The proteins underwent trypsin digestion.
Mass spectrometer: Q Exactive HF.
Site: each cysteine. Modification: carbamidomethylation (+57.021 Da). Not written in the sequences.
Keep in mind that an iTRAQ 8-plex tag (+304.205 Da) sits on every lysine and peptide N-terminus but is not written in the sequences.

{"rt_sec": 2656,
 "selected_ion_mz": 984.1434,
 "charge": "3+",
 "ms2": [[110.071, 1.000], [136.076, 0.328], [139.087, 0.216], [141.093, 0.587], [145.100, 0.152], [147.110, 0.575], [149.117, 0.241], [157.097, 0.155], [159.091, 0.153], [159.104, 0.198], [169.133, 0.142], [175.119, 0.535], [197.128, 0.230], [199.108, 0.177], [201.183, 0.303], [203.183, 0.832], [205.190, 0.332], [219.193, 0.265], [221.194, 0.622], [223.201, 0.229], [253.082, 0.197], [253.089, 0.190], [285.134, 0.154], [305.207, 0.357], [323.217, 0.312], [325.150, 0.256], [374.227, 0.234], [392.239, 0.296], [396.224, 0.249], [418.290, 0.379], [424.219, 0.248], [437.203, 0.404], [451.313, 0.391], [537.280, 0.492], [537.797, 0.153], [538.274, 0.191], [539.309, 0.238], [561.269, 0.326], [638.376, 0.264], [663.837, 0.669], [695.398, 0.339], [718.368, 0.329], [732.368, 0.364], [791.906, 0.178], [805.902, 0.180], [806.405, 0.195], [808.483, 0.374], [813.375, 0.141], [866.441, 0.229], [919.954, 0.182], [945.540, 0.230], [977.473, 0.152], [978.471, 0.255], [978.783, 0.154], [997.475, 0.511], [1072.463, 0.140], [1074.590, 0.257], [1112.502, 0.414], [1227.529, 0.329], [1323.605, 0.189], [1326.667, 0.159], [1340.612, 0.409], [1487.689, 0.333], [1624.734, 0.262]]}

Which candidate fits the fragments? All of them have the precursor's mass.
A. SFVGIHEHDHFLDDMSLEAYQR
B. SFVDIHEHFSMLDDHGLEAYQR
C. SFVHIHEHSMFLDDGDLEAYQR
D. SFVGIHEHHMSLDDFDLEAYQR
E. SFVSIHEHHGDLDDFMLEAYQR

SFVGIHEHDHFLDDMSLEAYQR, labeled A.

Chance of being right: 99%
Ions assigned:
* 110.071 = imm H
* 136.076 = imm Y
* 157.097 = internal-VG
* 175.119 = y1
* 285.134 = internal-HF
* 325.150 = y5-17^2
* 392.239 = b1
* 537.280 = y4
* 537.797 = b7^2
* 539.309 = b2
* 638.376 = b3
* 663.837 = b9^2
* 695.398 = b4
* 732.368 = b10^2
* 805.902 = b11^2
* 806.405 = b11^2 iso1
* 808.483 = b5
* 866.441 = y7
* 919.954 = b13^2
* 945.540 = b6
* 977.473 = b14^2
* 978.471 = parent-17^3
* 997.475 = y8
* 1074.590 = b7
* 1112.502 = y9
* 1227.529 = y10
* 1323.605 = y11-17
* 1326.667 = b9
* 1340.612 = y11
* 1487.689 = y12
* 1624.734 = y13